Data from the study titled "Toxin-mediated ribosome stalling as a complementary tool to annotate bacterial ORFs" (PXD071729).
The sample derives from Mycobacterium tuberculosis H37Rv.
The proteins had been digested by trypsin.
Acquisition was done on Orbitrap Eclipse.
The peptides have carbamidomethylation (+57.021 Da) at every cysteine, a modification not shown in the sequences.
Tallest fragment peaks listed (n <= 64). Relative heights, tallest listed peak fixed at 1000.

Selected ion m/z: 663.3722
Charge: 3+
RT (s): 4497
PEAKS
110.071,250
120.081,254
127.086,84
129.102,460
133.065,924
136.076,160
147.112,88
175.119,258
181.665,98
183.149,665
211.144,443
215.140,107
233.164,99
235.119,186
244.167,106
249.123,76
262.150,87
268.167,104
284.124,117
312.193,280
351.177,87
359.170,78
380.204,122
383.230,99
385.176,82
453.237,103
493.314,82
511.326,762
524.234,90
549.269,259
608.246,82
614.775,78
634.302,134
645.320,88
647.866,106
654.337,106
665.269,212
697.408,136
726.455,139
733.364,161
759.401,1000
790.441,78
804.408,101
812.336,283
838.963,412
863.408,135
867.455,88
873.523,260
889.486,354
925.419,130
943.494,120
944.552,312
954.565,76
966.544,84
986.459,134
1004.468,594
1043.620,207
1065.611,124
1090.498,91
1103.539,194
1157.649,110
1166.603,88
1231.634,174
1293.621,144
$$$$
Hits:
1. PLTPADVHNVAFSKPPIGK (prob. 0.99)
Calculated monoisotopic mass: 1987.0891 Da
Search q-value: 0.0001
Order taken from the database: P1-L2, A5-D6, S13-K14, P15-G18
Fragment ions: 147.112 = y(1) | 511.326 = y(5) | 726.455 = y(7) | 873.523 = y(8) | 944.552 = y(9) | 1043.620 = y(10) | 1157.649 = y(11) | 647.866 = y(12)^2+ | 697.408 = y(13)^2+ | 790.441 = y(15)^2+ | 838.963 = y(16)^2+ | 889.486 = y(17)^2+ | 211.144 = b(2) | 312.193 = b(3) | 129.102 = y(1)-H2O | 183.149 = a(2) | 268.167 = internal PIG | 284.124 = internal PAD | 351.177 = internal VHN | 383.230 = internal LTPA | 385.176 = internal TPAD | 110.071 = Imm-H | 120.081 = Imm-F
Probably co-isolated: EFVDRLEDVKPLSSAER, 3+, precursor 664.01. Ions: 175.119 = y(1) | 759.401 = y(7) | 1004.468 = b(8) | 1103.539 = b(9) | 1231.634 = b(10)